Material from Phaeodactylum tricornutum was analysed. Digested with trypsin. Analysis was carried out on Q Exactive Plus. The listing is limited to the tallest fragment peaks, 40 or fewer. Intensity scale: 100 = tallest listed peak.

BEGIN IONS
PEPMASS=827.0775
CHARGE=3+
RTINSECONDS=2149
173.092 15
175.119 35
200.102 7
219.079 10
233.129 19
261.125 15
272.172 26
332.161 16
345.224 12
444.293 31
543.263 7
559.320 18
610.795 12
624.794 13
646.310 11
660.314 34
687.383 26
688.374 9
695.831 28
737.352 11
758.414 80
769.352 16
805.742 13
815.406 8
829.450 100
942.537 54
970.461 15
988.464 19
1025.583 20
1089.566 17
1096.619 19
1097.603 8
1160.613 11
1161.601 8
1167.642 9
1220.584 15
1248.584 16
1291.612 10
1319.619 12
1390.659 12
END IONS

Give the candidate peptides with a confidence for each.
VKADRDESSPYAAM[Oxidation]LAAQDVAVR (prob. 99%)

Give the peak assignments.
829.45: y8
758.41: y7
942.54: y9
175.12: y1
660.31: b12^2
444.29: y4
695.83: b13^2
687.38: y6
988.46: b9
233.13: internal-PY-28
559.32: y5
1089.57: y10
1248.58: b11
769.35: b14^2
332.16: internal-PYA
261.13: internal-PY
970.46: b9-18
1220.58: a11
624.79: b11^2
805.74: precursor-64^3
1319.62: b12
1390.66: b13
345.22: y3
1160.61: y11
219.08: internal-AM[Oxidation]
1167.64: y12-64
543.26: b10^2
200.10: internal-AQ

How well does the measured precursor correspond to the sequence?
With a calculated m/z of 827.0797, the error comes to -2.7 ppm.

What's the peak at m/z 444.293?
m/z 444.293 is identified as y4, representing the last 4 residues (VAVR), charge 1+.

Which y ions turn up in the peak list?
y1, y3, y4, y5, y6, y7, y8, y9, y10 and y11.

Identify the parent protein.
40S ribosomal protein S14 (PHATRDRAFT_50886, B7FXK9), residues 56 to 78.